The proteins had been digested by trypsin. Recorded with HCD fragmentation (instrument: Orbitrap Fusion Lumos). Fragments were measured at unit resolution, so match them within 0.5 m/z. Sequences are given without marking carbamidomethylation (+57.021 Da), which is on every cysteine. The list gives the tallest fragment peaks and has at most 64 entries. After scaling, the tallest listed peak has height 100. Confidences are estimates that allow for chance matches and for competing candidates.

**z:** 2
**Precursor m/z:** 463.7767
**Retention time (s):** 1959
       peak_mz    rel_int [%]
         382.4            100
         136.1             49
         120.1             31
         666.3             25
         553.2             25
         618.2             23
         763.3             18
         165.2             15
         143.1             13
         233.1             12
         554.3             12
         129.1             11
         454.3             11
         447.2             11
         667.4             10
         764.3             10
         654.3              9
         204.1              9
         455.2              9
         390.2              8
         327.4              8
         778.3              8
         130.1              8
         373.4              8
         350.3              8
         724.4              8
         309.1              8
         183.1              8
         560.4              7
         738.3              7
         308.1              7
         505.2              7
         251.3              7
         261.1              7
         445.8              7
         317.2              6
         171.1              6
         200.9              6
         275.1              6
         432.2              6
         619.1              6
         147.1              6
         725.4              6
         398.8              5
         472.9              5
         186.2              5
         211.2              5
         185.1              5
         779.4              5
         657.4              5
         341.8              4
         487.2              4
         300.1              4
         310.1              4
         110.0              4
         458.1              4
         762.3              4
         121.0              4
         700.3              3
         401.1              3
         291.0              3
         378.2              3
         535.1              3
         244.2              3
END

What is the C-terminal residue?
Lysine, i.e. K.

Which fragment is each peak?
147.1 y(1) +K, 204.1 y(2) +G, 317.2 y(3) +I, 454.3 y(4) +H, 553.2 y(5) +V, 666.3 y(6) +I, 763.3 y(7) +P, 382.4 y(7)^2+, 261.1 b(2) +YP, 129.1 y(1)-H2O, 300.1 y(3)-NH3, 762.3 b(7)-H2O, 233.1 a(2), 110.0 Imm-H, 554.3 y(5) isotope, 667.4 y(6) isotope, 764.3 y(7) isotope

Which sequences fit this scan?
YPIVHIGK (0.99)

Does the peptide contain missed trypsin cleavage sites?
No site was missed.